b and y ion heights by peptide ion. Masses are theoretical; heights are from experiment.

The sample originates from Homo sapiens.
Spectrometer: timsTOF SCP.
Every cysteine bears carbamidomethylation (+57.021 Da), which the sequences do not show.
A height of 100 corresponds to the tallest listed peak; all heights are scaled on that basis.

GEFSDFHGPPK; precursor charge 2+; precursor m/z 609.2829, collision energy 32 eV
1031.4945 [43] (y9);
974.4003 [36] (b9);
884.4261 [28] (y8);
877.3475 [71] (b8);
820.3260 [25] (b7);
797.3940 [40] (y7);
683.2672 [100] (b6);
682.3671 [34] (y6);
535.2987 [37] (y5);
421.1718 [31] (b4);
398.2398 [66] (y4);
341.2183 [65] (y3);
334.1397 [39] (b3)

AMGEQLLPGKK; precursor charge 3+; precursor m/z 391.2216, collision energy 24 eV
783.5087 [100] (y7);
655.4501 [51] (y6);
542.3661 [82] (y5);
485.2900 [66] (y9(2+));
429.2820 [56] (y4);
332.2292 [63] (y3);
275.2078 [60] (y2)

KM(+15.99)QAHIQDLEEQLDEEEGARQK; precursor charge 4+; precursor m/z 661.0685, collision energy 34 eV
1061.4858 [44] (y9);
894.9160 [8] (y15(2+));
817.4163 [22] (y7);
725.3763 [31] (b6);
688.3737 [44] (y6);
670.3192 [88] (b11(2+));
612.2922 [57] (b5);
587.7886 [58] (y10(2+));
559.3311 [28] (y5);
531.2465 [52] (y9(2+));
484.7346 [96] (b8(2+));
473.7331 [98] (y8(2+));
409.2118 [100] (y7(2+));
276.1376 [83] (b2)

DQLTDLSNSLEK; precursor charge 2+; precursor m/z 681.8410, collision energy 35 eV
1119.5892 [28] (y10);
1006.5051 [70] (y9);
905.4575 [46] (y8);
887.4105 [38] (b8);
790.4305 [33] (y7);
686.3356 [45] (b6);
677.3464 [100] (y6);
590.3144 [40] (y5);
573.2515 [37] (b5);
476.2715 [81] (y4);
458.2245 [41] (b4);
389.2395 [40] (y3);
357.1768 [68] (b3);
276.1554 [29] (y2);
244.0928 [53] (b2)

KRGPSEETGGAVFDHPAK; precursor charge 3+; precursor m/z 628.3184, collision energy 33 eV
1099.5531 [37] (y11);
1070.5225 [42] (b11);
999.4854 [42] (b10);
998.5054 [27] (y10);
942.4639 [36] (b9);
941.4839 [52] (y9);
885.4424 [36] (b8);
884.4625 [48] (y8);
877.9265 [87] (y17(2+));
813.4254 [64] (y7);
784.8762 [46] (b15(2+));
784.3948 [64] (b7);
771.3652 [67] (y15(2+));
716.3468 [86] (b14(2+));
714.3569 [49] (y6);
658.8333 [84] (b13(2+));
655.3522 [54] (b6);
585.2991 [50] (b12(2+));
567.2885 [50] (y5);
550.2802 [52] (y11(2+));
535.7649 [74] (b11(2+));
526.3096 [35] (b5);
500.2463 [57] (b10(2+));
471.7356 [67] (b9(2+));
471.2456 [83] (y9(2+));
452.2616 [52] (y4);
443.2249 [100] (b8(2+));
392.7010 [60] (b7(2+));
357.6821 [96] (y6(2+));
342.2248 [87] (b3);
315.2027 [66] (y3)

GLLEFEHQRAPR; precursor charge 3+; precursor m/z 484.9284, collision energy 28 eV
698.3782 [18] (y11(2+));
641.8362 [72] (y10(2+));
627.3685 [3] (y5);
585.2941 [100] (y9(2+));
560.3079 [11] (b5);
555.7881 [21] (b9(2+));
520.7728 [42] (y8(2+));
447.2386 [34] (y7(2+));
382.7173 [25] (y6(2+));
343.2088 [11] (y3);
284.1969 [15] (b3);
272.1717 [5] (y2)

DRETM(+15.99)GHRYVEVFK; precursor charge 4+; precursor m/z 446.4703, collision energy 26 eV
940.5251 [55] (y7);
706.2825 [100] (b6);
695.8121 [80] (b11(2+));
691.8479 [55] (y11(2+));
621.3607 [47] (y5);
581.7565 [98] (b9(2+));
567.8063 [91] (y9(2+));
539.2957 [75] (y8(2+));
522.2922 [39] (y4);
502.2256 [64] (b4);
500.2249 [89] (b8(2+));
470.7662 [40] (y7(2+));
401.1779 [49] (b3);
294.1812 [64] (y2)

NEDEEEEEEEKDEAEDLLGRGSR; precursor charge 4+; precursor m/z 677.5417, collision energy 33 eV
1133.3752 [45] (b9);
1045.9773 [100] (y18(2+));
916.9347 [42] (y16(2+));
852.4134 [59] (y15(2+));
787.8921 [74] (y14(2+));
659.3233 [89] (y12(2+));
601.8098 [77] (y11(2+));
537.2885 [97] (y10(2+));
532.2950 [59] (y5);
488.1623 [52] (b4);
379.7352 [75] (y7(2+));
359.1198 [81] (b3);
244.0928 [41] (b2)

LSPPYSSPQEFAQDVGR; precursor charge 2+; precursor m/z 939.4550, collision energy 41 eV
1320.6179 [53] (y12);
1146.5538 [49] (y10);
957.4677 [84] (b9);
921.4424 [57] (y8);
792.3999 [15] (y7);
732.3563 [46] (b7);
645.3315 [90] (y6);
645.3243 [36] (b6);
574.2944 [37] (y5);
558.2922 [59] (b5);
446.2358 [44] (y4);
395.2289 [31] (b4);
331.2088 [100] (y3);
298.1761 [53] (b3);
232.1404 [80] (y2)

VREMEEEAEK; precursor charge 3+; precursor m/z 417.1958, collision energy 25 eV
734.3203 [51] (y6);
645.3025 [67] (b5);
605.2777 [48] (y5);
575.7559 [100] (y9(2+));
516.2599 [49] (b4);
497.7053 [73] (y8(2+));
476.2351 [71] (y4);
387.6762 [78] (b6(2+));
385.2194 [60] (b3);
347.1925 [79] (y3);
276.1554 [80] (y2)

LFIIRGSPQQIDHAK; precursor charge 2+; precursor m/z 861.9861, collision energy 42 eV
1236.6444 [8] (y11);
1023.5218 [92] (y9);
936.4897 [89] (y8);
787.4825 [46] (b7);
470.2358 [65] (y4);
355.2088 [100] (y3)